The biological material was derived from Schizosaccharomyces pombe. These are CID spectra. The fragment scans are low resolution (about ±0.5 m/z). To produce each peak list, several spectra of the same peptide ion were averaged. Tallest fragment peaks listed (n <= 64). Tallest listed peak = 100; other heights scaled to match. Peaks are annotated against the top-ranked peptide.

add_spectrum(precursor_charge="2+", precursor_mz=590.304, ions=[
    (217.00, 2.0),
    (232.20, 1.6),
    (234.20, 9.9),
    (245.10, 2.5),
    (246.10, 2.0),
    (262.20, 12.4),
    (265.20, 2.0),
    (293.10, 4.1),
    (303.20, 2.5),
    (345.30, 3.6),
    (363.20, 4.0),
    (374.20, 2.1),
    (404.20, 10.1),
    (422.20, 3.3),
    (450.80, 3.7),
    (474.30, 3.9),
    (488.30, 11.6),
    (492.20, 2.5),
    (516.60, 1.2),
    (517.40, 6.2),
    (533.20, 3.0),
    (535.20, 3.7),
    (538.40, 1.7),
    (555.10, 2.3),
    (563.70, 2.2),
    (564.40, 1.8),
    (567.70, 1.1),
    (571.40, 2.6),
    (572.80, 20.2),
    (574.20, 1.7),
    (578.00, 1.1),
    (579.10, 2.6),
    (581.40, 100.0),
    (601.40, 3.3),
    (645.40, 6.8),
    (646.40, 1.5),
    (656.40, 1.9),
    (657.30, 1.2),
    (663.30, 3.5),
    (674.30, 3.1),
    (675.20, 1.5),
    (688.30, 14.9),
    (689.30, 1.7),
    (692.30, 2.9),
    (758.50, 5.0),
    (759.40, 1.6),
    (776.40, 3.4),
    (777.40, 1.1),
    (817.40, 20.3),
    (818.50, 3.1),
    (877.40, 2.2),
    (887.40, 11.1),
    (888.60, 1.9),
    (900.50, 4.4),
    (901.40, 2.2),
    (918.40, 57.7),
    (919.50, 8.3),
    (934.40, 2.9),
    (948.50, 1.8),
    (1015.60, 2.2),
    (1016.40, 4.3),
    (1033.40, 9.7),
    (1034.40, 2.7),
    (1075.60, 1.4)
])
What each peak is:
mz,ion
374.20,y3
488.30,y4
601.40,y5
688.30,y6
817.40,y7
918.40,y8
533.20,y9++
262.20,b2
363.20,b3
492.20,b4
579.10,b5
692.30,b6
934.40,b8
1033.40,b9
900.50,y8-H2O
245.10,b2-NH3
474.30,b4-H2O
674.30,b6-H2O
1016.40,b9-NH3
234.20,a2
581.40,prec-H2O++
689.30,y6 isotope
818.50,y7 isotope
919.50,y8 isotope
1034.40,b9 isotope
Matches:
  NFTESLNQVK (99%)
Theoretical neutral mass: 1178.5932 Da | Matched intensity: 69% | Backbone bonds with an ion: 9 of 9 | From protein: Actin cytoskeleton-regulatory complex protein pan1 (pan1, Q10172) | Organism: Schizosaccharomyces pombe